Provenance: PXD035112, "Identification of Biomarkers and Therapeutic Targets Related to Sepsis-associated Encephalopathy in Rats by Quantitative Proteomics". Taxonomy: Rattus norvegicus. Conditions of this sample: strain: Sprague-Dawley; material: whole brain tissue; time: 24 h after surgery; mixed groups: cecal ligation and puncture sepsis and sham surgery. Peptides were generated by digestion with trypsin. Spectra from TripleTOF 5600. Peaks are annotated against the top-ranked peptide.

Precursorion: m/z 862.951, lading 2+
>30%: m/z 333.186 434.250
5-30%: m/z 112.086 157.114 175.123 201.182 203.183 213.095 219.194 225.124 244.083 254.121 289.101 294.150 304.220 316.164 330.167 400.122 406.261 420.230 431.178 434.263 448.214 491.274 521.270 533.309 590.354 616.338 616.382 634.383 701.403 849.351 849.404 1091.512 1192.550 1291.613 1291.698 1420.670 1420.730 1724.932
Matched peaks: 333.186: y3, 448.214: y4, 849.404: y7, 1091.512: y9, 1192.550: y10, 1291.613: y11, 434.250: b1, 634.383: b3, 316.164: y3-17, 406.261: a1, 112.086: immonium R-17
Leading candidate: (+304.21)-EVTIEC(+57.02)QIDGTR
ID confidence: firm, 99%
Mods: an iTRAQ 8-plex tag on the N-terminus and carbamidomethylation on C6; Elemental formula: C64[13C]7H121N20[15N]O26S; Calculated mass: 1723.8718 Da; Explained intensity: 41%; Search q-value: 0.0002; Protein match: Sodium/potassium-transporting ATPase subunit beta-3 (Atp1b3, Q63377); Organism: Rattus norvegicus; Observed mass: 1723.887 Da; Stretches of unproven order: I4-E5, C6-I8, G10-R12